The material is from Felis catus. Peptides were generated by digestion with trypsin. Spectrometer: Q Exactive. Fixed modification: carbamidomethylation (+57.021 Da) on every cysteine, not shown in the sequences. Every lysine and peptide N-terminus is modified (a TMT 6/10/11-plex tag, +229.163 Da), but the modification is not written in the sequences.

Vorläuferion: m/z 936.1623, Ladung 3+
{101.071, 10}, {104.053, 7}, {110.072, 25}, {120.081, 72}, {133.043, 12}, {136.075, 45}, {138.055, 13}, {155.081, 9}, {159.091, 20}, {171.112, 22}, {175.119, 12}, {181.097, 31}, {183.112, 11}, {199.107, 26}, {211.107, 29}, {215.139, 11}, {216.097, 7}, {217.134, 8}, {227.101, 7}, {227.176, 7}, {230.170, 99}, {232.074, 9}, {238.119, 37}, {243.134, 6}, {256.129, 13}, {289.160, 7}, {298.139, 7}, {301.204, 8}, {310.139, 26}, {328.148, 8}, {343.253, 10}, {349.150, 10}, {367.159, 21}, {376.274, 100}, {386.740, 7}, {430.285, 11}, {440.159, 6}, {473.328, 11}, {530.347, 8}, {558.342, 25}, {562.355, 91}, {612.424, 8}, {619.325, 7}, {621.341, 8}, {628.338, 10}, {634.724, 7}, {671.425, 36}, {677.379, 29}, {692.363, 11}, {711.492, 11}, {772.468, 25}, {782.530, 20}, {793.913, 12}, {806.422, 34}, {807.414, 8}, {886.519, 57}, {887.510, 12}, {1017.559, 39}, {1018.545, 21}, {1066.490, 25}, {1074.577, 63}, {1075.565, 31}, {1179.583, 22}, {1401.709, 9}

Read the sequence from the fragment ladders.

At charge 3+, a precursor m/z of 936.1623 gives a neutral mass of 2805.465 Da.

y series from the C-terminal end, starting value H2O + H+ (19.018):
y1 376.274: +357.256 = K(+229.16)
y2 562.355: +186.081 = W
y3 677.379: +115.024 = D
y4 806.422: +129.043 = E
y6 1066.490: +260.068 = possibly E + M
y7 1179.583: +113.093 = L/I
Going from the last y ion to the whole peptide (MH+): 1626.89 = a gap that this step does not resolve

We read the b series from the N-terminus, starting from a proton (1.007):
b1 343.253: +342.246 = L/I with the terminal +229.16
b2 430.285: +87.032 = S
b3 558.342: +128.057 = Q
b4 671.425: +113.083 = L/I
b5 772.468: +101.043 = T
b6 886.519: +114.051 = N
b7 1017.559: +131.040 = M
b8 1074.577: +57.018 = G
b? 1401.709: +327.132 = a gap that this step does not resolve

b 1401.709 plus y 1179.583 differs from the neutral mass plus two protons by 226.19 = perhaps L/I + L/I

Result: LSQLTNMG[327.132 Da][226.19 Da]L[260.068 Da]EDWK, incomplete where a mass is shown. L = Leu or Ile.

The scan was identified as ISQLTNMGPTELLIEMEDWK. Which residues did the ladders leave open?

327.132 Da is PTE, whose residues add up to 327.143.
226.19 Da is LL, whose residues add up to 226.168.
260.068 Da is EM, whose residues add up to 260.083.
Total: 2805.470 Da calculated, 2805.465 Da from the precursor.

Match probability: 0.99
Identified fragments: y1 = 376.274, cleaved tag = 230.170, y2 = 562.355, b8 = 1074.577, b6 = 886.519, b7 = 1017.559, internal GPT-H2O = 238.119, b4 = 671.425, y4 = 806.422, internal PT-H2O = 181.097, y3 = 677.379, internal PTE-H2O = 310.139, internal PT = 199.107, b5 = 772.468, y6 = 1066.490, b3 = 558.342, internal PT-CO = 171.112, y7 = 1179.583, Imm-W = 159.091, internal GPT = 256.129, b2 = 430.285, internal LT = 215.139, b1 = 343.253, Imm-Q = 101.071, b11 = 1401.709, internal GP = 155.081, a3 = 530.347, internal PTE = 328.148, internal SQ = 216.097, Imm-M = 104.053, internal LL = 227.176, internal EL = 243.134